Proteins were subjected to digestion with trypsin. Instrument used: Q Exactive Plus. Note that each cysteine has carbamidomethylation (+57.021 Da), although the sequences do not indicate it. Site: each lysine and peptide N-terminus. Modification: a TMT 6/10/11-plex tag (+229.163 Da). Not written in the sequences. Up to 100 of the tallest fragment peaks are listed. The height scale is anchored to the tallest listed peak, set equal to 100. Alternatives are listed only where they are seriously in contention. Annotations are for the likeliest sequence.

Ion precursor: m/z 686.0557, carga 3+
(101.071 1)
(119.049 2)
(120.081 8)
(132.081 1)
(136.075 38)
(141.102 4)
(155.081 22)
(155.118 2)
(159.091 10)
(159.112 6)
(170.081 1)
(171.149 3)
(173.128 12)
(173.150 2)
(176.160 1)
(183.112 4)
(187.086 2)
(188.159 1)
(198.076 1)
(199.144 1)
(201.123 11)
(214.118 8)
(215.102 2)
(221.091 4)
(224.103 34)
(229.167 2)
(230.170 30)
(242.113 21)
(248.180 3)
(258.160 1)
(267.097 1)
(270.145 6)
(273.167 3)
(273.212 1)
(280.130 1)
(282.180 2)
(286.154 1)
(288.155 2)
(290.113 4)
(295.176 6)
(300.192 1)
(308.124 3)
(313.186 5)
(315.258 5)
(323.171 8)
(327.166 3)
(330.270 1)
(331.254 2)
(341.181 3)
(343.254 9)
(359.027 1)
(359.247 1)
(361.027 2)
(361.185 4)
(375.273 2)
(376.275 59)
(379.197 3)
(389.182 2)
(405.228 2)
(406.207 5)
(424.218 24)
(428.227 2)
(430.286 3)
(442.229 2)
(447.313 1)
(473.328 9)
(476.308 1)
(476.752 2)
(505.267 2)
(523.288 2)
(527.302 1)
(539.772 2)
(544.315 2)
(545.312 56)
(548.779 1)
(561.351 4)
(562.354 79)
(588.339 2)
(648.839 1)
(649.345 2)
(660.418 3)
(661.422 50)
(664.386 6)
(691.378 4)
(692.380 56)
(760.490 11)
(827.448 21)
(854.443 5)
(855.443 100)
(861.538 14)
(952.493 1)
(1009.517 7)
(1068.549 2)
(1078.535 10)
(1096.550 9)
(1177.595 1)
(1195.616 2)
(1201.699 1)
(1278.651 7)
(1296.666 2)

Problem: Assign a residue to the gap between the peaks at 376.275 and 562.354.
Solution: The two peaks differ by 186.079; this matches tryptophan (W), residue mass 186.079.

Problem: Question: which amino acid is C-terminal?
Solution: Lysine (K)

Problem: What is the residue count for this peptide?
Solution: The peptide is 14 residues long.

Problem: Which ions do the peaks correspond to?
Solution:
* 376.28 = y1
* 562.35 = y2
* 661.42 = y3
* 760.49 = y4
* 861.54 = y5
* 343.25 = b1
* 430.29 = b2
* 545.31 = b3
* 692.38 = b4
* 855.44 = b5
* 952.49 = b6
* 1009.52 = b7
* 1096.55 = b8
* 1195.62 = b9
* 1296.67 = b10
* 359.25 = y1-NH3
* 273.17 = y2-NH3(2+)
* 544.32 = y8-NH3(2+)
* 527.30 = b3-H2O
* 1078.54 = b8-H2O
* 1278.65 = b10-H2O
* 315.26 = a1
* 664.39 = a4
* 827.45 = a5
* 1068.55 = a8
* 155.08 = int PG
* 171.15 = int VV-CO
* 173.13 = int VT-CO
* 183.11 = int VT-H2O
* 199.14 = int VV
* 201.12 = int VT
* 224.10 = int PGS-H2O
* 242.11 = int PGS
* 258.16 = int VW-CO
* 270.15 = int SVT-H2O
* 282.18 = int VTV-H2O
* 286.15 = int VW
* 288.16 = int SVT
* 300.19 = int VTV
* 341.18 = int PGSV
* 442.23 = int PGSVT
* 120.08 = imm(F)
* 136.08 = imm(Y)
* 159.09 = imm(W)
* 230.17 = whole tag

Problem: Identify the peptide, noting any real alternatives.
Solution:
  ISDFYPGSVTVVWK (confidence 99%)